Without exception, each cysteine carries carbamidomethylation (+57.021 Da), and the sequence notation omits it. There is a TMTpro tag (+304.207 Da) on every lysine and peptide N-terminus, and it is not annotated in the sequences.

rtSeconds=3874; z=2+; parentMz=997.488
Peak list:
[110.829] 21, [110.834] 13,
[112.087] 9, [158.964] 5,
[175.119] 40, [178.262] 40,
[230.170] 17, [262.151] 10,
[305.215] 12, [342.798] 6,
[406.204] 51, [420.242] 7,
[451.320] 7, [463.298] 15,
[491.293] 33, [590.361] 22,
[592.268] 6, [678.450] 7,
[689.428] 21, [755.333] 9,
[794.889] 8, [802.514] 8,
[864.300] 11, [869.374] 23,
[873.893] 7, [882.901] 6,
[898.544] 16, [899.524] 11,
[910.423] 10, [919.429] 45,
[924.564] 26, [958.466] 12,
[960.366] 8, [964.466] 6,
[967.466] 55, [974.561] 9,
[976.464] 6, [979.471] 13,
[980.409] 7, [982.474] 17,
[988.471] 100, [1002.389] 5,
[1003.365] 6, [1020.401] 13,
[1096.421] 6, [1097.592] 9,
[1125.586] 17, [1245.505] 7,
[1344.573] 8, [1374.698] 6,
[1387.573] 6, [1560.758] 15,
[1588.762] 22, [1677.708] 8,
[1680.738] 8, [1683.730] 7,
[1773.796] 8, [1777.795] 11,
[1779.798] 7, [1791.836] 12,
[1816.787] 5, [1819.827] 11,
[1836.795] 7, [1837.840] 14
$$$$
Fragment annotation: 175.119 -> y1; 262.151 -> y2; 406.204 -> y4; 592.268 -> y6; 755.333 -> y7; 869.374 -> y8; 1020.401 -> y9; 491.293 -> b1; 590.361 -> b2; 689.428 -> b3; 802.514 -> b4; 974.561 -> b6; 1125.586 -> b7; 1588.762 -> b11; 1819.827 -> b14; 1002.389 -> y9-H2O; 1003.365 -> y9-NH3; 1387.573 -> y13-NH3; 463.298 -> a1; 1097.592 -> a7; 1560.758 -> a11; 1791.836 -> a14; 988.471 -> p-H2O++; 112.087 -> Imm-R-NH3; 305.215 -> whole tag
Plausible peptides:
1. WVVIGDENYGEGSSR, carrying a sodium ion in place of a proton (+21.982 Da) at an undetermined site [90%]
From protein: Aconitate hydratase, mitochondrial (Aco2, Q99KI0)
Protein positions: 657-671
Measured neutral mass: 1992.961 Da

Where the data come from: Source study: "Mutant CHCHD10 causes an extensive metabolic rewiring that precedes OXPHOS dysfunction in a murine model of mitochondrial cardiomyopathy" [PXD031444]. The sample is from Mus musculus. Sample conditions: material: heart. Proteins were proteolysed with trypsin. The spectra come from Orbitrap Fusion Lumos, and fragmentation was by HCD.